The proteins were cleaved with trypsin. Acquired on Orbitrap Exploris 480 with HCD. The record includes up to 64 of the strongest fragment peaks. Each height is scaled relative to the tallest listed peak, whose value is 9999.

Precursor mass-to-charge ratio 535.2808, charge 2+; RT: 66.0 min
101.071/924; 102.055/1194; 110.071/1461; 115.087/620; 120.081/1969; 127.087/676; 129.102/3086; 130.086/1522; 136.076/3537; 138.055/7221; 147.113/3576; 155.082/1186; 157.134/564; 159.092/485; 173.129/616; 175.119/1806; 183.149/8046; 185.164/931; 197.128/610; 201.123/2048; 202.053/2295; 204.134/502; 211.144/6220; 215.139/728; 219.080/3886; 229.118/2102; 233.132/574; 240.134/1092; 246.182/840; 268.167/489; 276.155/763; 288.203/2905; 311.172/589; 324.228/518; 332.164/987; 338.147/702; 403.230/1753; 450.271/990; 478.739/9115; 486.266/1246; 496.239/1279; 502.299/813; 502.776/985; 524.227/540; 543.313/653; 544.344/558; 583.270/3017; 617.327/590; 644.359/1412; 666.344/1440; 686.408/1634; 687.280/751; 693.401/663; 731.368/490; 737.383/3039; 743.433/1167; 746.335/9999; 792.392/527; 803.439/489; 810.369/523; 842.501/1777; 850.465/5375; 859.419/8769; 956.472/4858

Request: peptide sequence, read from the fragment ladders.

A precursor at m/z 535.2808 with charge 2+ means a neutral mass of 1068.547 Da.

From a start of water plus a proton (19.018), the y ions read from the C-terminal end:
y1 147.113: +128.095 = K
y2 276.155: +129.042 = E
y4 496.239: +220.084 = a mass that would fit G + Y
y5 583.270: +87.031 = S
y6 746.335: +163.065 = Y
y7 859.419: +113.084 = L/I
y8 956.472: +97.053 = P
MH+ exceeds the last y ion by 113.08, corresponding to L/I

b ladder as read from the N-terminus, with a proton (1.007) as the base:
b2 211.144: +210.137 = a mass that would fit L/I + P
b3 324.228: +113.084 = L/I

Reading, N- to C-terminus: LPLYS[220.084 Da]EK (unresolved stretches are given as masses). Any L could be I.

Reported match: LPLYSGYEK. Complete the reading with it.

- GY: calculated 220.085, observed 220.084
Total: 1068.549 Da calculated, 1068.547 Da from the precursor.

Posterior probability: 99%
Assignments: 102.055: imm E, 129.102: y1-H2O, 130.086: y1-NH3, 136.076: imm Y, 147.113: y1, 183.149: a2, 211.144: b2, 276.155: y2, 324.228: b3, 478.739: y8²⁺, 496.239: y4, 583.270: y5, 746.335: y6, 859.419: y7, 956.472: y8
Another precursor seems to contribute: AEHWYADNDVDLR/3 at m/z 535.25, with 175.119: y1, 288.203: y2, 338.147: b3, 403.230: y3, 502.299: y4, 524.227: b4, 617.327: y5, 731.368: y6